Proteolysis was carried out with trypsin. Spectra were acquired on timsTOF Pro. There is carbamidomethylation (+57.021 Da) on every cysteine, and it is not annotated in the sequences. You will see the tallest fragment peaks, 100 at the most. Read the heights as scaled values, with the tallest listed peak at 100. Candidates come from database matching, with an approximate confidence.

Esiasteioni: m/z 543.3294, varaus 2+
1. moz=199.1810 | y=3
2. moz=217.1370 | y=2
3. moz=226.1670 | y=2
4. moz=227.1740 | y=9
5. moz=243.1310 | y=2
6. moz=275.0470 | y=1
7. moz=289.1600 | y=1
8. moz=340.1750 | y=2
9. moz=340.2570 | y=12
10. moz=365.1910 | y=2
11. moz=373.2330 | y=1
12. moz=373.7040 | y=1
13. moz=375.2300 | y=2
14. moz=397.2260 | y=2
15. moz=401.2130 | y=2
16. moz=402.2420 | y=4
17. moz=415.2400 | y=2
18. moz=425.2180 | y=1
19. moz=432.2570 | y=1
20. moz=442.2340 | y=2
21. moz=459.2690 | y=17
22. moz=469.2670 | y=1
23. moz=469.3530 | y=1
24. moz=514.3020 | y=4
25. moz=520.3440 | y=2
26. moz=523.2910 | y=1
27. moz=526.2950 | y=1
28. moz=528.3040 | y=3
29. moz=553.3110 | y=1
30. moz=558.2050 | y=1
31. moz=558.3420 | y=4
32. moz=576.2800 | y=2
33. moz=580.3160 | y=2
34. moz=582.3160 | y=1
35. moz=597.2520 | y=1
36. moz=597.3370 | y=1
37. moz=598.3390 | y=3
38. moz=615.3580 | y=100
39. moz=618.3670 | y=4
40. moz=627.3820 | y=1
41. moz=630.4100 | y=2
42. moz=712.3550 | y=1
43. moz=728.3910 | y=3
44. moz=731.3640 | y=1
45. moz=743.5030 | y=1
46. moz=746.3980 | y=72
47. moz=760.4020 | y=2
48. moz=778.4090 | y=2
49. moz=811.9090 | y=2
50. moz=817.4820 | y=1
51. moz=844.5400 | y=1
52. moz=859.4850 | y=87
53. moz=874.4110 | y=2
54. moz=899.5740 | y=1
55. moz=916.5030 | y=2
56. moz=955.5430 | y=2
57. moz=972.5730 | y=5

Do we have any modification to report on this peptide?
Nope.

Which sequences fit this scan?
1. LLLMGVGLNR | 99%

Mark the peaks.
m/z 289.1600: y2
m/z 402.2420: y3
m/z 459.2690: y4
m/z 558.3420: y5
m/z 615.3580: y6
m/z 746.3980: y7
m/z 373.7040: y7++
m/z 859.4850: y8
m/z 972.5730: y9
m/z 227.1740: b2
m/z 340.2570: b3
m/z 627.3820: b6
m/z 442.2340: y4-NH3
m/z 598.3390: y6-NH3
m/z 365.1910: y7-NH3++
m/z 955.5430: y9-NH3
m/z 199.1810: a2
m/z 415.2400: internal LLMG

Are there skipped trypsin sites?
There are none.

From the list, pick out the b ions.
b2, b3 and b6.